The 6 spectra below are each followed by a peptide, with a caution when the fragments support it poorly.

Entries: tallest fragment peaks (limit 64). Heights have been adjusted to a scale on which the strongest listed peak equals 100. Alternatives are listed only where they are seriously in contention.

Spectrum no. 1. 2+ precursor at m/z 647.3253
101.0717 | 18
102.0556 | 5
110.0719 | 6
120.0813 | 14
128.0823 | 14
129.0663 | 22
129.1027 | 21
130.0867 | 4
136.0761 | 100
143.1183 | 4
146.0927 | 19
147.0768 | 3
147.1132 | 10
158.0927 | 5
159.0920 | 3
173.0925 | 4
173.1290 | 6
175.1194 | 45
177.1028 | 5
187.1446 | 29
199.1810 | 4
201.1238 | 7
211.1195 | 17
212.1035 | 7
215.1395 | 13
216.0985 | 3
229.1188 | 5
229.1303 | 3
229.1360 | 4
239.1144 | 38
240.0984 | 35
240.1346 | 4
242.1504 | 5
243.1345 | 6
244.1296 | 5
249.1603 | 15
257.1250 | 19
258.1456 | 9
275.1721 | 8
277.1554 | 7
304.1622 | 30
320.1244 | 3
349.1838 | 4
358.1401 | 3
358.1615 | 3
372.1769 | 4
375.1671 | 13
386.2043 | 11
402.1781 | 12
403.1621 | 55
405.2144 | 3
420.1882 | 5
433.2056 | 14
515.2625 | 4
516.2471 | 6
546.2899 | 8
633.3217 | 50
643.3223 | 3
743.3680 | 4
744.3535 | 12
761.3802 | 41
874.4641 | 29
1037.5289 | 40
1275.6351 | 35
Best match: none found

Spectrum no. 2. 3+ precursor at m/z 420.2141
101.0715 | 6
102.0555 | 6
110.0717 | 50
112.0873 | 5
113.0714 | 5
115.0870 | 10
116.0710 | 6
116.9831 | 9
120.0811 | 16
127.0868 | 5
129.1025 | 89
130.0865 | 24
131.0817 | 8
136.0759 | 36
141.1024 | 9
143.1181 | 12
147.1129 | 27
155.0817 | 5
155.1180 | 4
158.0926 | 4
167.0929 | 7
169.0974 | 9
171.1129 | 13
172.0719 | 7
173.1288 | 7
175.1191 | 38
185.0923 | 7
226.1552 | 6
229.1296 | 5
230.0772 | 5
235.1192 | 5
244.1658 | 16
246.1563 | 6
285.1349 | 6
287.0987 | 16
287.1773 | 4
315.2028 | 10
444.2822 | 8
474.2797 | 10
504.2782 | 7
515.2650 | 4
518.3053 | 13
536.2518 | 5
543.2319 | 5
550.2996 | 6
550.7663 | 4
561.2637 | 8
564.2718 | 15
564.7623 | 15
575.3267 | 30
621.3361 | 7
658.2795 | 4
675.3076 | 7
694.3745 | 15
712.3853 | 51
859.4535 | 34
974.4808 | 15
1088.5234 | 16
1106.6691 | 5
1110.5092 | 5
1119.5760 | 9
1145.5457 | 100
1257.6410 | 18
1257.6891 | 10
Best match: LGNDFHTNK[+57.0215]R
Estimated probability: 65%
Close rivals: LGNDFH[+57.0215]TNKR (confidence 5%)
The peaks do not settle the modification site.
Identified fragments for the first candidate: 175.1191 y1 | 474.2797 y3 | 575.3267 y4 | 712.3853 y5 | 859.4535 y6 | 974.4808 y7 | 1088.5234 y8 | 1145.5457 y9 | 171.1129 b2 | 158.0926 y1-NH3 | 229.1296 y3-NH3^2 | 694.3745 y5-H2O | 536.2518 y8-NH3^2 | 564.2718 y9-H2O^2 | 564.7623 y9-NH3^2 | 143.1181 a2 | 172.0719 int(GN) | 230.0772 int(ND) | 285.1349 int(FH) | 287.0987 int(GND) | 110.0717 imm. H | 112.0873 imm. R-NH3 | 120.0811 imm. F

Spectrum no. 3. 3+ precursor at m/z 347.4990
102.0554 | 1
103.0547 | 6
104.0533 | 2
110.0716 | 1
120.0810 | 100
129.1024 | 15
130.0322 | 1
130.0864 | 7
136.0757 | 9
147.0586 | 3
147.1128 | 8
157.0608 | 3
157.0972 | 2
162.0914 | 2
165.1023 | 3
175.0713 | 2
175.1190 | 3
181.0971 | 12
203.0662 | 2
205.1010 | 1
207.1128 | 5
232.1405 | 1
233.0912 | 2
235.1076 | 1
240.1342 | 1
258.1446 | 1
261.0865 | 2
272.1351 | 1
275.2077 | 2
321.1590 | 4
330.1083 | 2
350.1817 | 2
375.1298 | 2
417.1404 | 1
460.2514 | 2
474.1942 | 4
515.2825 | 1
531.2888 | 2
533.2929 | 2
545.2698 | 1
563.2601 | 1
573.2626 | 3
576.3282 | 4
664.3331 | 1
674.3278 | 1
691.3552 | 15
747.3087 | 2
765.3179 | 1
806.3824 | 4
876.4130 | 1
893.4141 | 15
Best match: FSDDRVC[+71.0371]K
Estimated probability: 90%
Identified fragments: 147.1128 y1 | 321.1590 y2 | 576.3282 y4 | 691.3552 y5 | 806.3824 y6 | 893.4141 y7 | 235.1076 b2 | 129.1024 y1-H2O | 130.0864 y1-NH3 | 674.3278 y5-NH3 | 207.1128 a2 | 175.0713 int(SD-CO) | 203.0662 int(SD) | 272.1351 int(DR) | 474.1942 int(SDDR) | 120.0810 imm. F

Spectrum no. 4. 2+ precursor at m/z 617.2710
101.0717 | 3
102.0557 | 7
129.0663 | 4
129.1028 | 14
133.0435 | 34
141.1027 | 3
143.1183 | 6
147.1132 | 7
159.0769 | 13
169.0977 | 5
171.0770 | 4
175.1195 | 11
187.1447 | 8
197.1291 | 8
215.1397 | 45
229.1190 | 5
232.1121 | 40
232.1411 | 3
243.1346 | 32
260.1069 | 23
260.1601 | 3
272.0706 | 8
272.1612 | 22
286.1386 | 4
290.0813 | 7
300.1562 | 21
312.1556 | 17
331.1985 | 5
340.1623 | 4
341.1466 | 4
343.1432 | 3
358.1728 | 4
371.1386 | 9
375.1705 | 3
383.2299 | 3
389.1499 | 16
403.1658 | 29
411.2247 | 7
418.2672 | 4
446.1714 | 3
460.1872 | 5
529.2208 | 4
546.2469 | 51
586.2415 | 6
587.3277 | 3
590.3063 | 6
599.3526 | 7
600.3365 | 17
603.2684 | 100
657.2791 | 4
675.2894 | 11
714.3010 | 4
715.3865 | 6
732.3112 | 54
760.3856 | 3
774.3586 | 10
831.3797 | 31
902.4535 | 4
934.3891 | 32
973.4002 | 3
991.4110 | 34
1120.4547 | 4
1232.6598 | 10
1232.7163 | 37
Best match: LEC[+57.0215]VE[+57.0215]PNC[+57.0215]R
Estimated probability: 70%
Identified fragments: 175.1195 y1 | 546.2469 y4 | 732.3112 y5 | 831.3797 y6 | 991.4110 y7 | 1120.4547 y8 | 243.1346 b2 | 403.1658 b3 | 529.2208 y4-NH3 | 714.3010 y5-H2O | 973.4002 y7-H2O | 215.1397 a2 | 375.1705 a3 | 371.1386 int(EC[+57.0215]V-H2O) | 389.1499 int(EC[+57.0215]V) | 446.1714 int(C[+57.0215]VE[+57.0215]) | 102.0557 imm. E | 133.0435 imm. C(cam)

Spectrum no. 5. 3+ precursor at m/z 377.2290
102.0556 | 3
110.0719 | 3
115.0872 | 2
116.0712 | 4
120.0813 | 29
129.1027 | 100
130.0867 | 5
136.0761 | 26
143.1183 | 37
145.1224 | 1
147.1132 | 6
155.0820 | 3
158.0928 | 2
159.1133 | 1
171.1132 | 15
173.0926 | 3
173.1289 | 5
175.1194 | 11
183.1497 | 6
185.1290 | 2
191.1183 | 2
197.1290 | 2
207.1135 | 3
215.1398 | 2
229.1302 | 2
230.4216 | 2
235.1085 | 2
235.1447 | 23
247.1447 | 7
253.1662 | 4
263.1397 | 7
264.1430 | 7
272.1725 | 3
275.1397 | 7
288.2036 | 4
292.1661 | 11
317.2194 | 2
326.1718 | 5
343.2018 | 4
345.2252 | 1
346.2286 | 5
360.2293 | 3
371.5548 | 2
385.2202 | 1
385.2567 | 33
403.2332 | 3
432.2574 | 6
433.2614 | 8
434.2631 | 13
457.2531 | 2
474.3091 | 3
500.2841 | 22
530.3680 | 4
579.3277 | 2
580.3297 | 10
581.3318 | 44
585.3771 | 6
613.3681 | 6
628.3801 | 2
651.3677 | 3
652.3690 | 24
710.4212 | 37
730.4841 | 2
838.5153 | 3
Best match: KYKPLDLRP
Estimated probability: 99%
Identified fragments: 116.0712 y1 | 272.1725 y2 | 385.2567 y3 | 500.2841 y4 | 613.3681 y5 | 710.4212 y6 | 838.5153 y7 | 292.1661 b2 | 275.1397 b2-NH3 | 403.2332 b3-NH3 | 371.5548 p-NH3^3 | 326.1718 int(PLD) | 385.2202 int(DLR) | 136.0761 imm. Y

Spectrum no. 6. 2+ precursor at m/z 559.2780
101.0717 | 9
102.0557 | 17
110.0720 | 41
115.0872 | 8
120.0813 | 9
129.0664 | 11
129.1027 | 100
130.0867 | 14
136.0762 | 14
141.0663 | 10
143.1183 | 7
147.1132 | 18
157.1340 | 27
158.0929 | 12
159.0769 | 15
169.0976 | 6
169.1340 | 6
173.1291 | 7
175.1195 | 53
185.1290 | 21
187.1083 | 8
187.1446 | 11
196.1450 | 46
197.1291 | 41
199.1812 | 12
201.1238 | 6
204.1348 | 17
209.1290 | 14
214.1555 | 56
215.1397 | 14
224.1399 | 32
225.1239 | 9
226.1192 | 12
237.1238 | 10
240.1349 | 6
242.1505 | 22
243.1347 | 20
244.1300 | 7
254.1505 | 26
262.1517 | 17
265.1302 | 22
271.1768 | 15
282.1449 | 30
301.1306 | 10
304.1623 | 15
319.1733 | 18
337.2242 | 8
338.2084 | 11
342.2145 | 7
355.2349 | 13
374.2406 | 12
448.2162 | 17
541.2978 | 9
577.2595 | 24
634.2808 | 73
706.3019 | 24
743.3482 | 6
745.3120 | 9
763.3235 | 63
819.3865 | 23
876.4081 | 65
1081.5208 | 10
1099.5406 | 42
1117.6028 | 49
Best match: QLLEGEE[+57.0215]SR
Estimated probability: 70%
Identified fragments: 175.1195 y1 | 262.1517 y2 | 448.2162 y3 | 577.2595 y4 | 634.2808 y5 | 763.3235 y6 | 876.4081 y7 | 242.1505 b2 | 355.2349 b3 | 541.2978 b5 | 158.0929 y1-NH3 | 745.3120 y6-H2O | 224.1399 b2-H2O | 225.1239 b2-NH3 | 337.2242 b3-H2O | 338.2084 b3-NH3 | 101.0717 a1 | 214.1555 a2 | 102.0557 imm. E

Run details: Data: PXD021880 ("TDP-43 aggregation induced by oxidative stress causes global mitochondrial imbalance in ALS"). The biological source of the sample is Mus musculus. Enzymatic digestion was performed using trypsin. Source instrument: Q Exactive HF. Note that fragments of known charge are reported as if singly charged.